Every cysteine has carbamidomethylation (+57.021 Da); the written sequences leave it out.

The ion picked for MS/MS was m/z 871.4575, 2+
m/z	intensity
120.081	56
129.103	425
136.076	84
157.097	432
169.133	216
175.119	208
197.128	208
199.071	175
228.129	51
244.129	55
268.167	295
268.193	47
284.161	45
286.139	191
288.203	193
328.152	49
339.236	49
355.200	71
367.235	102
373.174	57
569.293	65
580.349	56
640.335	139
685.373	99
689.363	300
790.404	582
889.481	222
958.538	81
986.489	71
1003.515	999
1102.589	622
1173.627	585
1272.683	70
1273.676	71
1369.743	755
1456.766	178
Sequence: GVESPVAVNVTGGSAELR [secure]
PTMs: none
Chemical formula: C73H124N22O27
Calculated mass: 1740.9006 Da
Precursor error: -0.1 ppm
Share of listed intensity explained: 92%
Bond coverage: 12 of 17
Protein: FG-GAP repeat protein (MXAN_5182, Q1D1Y8)
Protein positions: 46-63
Species: Myxococcus xanthus
Observed mass: 1740.900 Da
Peak assignments: 129.103 a2, 157.097 b2, 169.133 int. PV-28, 175.119 y1, 197.128 int. PV, 268.167 int. PVA, 284.161 int. SPV, 286.139 b3, 288.203 y2, 355.200 int. SPVA, 367.235 int. PVAV, 373.174 b4, 569.293 b6, 580.349 int. PVAVNV, 640.335 b7, 685.373 y14(2+), 689.363 y7, 790.404 y8, 889.481 y9, 986.489 y10-17, 1003.515 y10, 1102.589 y11, 1173.627 y12, 1272.683 y13, 1273.676 y13 13C, 1369.743 y14, 1456.766 y15

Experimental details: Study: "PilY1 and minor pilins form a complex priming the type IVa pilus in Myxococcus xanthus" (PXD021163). The sample was prepared from Myxococcus xanthus DK 1622. Cleavage enzyme: trypsin. MS instrument: Q Exactive.